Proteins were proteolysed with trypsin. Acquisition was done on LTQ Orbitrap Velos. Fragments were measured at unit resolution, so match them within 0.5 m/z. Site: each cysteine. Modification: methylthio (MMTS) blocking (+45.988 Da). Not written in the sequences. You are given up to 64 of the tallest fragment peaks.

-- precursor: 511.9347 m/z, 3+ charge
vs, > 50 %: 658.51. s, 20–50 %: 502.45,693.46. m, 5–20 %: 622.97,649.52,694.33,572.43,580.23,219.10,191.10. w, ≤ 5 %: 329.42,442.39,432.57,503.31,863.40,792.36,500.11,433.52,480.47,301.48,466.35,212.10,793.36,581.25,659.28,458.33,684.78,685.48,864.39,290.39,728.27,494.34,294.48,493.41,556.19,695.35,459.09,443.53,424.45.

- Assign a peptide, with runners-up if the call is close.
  {"FAATLDNSIKDNPK": "very strong, 99%"}

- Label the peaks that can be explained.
  572.43 (y10(2+)); 622.97 (y11(2+)); 658.51 (y12(2+)); 219.10 (b2); 649.52 (y12-18(2+)); 191.10 (a2)

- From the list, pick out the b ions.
  b2.